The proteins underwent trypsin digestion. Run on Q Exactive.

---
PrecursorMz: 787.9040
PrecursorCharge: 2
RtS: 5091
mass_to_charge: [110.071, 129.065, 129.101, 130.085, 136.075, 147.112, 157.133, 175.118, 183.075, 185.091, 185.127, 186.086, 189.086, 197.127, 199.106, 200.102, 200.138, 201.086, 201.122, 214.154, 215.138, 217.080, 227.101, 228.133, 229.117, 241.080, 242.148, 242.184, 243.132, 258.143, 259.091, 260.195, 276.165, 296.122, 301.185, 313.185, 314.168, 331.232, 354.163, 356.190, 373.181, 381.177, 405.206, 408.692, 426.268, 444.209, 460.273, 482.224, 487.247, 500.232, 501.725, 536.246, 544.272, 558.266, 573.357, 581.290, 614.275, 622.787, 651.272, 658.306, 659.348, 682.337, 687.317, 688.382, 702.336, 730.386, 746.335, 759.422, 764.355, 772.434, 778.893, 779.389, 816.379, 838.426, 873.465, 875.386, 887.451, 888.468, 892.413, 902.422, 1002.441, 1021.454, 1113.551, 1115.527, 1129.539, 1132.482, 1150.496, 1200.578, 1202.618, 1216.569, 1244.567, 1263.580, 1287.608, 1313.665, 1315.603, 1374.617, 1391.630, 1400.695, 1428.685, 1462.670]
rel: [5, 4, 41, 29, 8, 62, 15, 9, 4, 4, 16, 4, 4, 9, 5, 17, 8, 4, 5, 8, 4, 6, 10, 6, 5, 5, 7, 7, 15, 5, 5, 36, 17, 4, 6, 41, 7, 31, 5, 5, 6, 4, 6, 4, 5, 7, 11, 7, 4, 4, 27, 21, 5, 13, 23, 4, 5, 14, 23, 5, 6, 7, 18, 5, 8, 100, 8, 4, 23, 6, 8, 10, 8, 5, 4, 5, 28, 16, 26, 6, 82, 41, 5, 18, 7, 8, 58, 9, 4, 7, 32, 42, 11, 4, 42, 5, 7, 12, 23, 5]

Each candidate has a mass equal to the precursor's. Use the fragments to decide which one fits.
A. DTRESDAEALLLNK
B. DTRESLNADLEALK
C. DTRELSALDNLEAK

B.

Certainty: 99%
Explained peaks:
129.101 → y1-H2O
130.085 → y1-NH3
147.112 → y1
183.075 → internal EA-H2O
186.086 → internal NA
189.086 → a2
200.138 → internal LN-CO
201.086 → internal EA
201.122 → internal SL
215.138 → internal LE-CO
217.080 → b2
228.133 → internal LN
229.117 → internal DL
242.184 → y2-H2O
243.132 → internal LE
260.195 → y2
314.168 → internal LEA
331.232 → y3
373.181 → b3
408.692 → b7 2+
444.209 → b8 2+
460.273 → y4
501.725 → b9 2+
558.266 → b10 2+
573.357 → y5
614.275 → b11-NH3 2+
622.787 → b11 2+
658.306 → b12 2+
688.382 → y6
702.336 → b6
730.386 → y13 2+
759.422 → y7
778.893 → precursor-H2O 2+
779.389 → precursor-NH3 2+
816.379 → b7
873.465 → y8
1002.441 → b9
1115.527 → b10
1202.618 → y11
1216.569 → a11
1244.567 → b11
1287.608 → a12
1315.603 → b12
1400.695 → a13
1428.685 → b13
Likely also present: IAQLEEQLDMETR (2+), giving y1 175.118, b2 185.127, y2 276.165, b3 313.185, y3 405.206, b4 426.268, y4 536.246, y5 651.272, y6 764.355, y7 892.413, y8 1021.454, y9 1150.496, y10 1263.580, y11 1391.630, y12 1462.670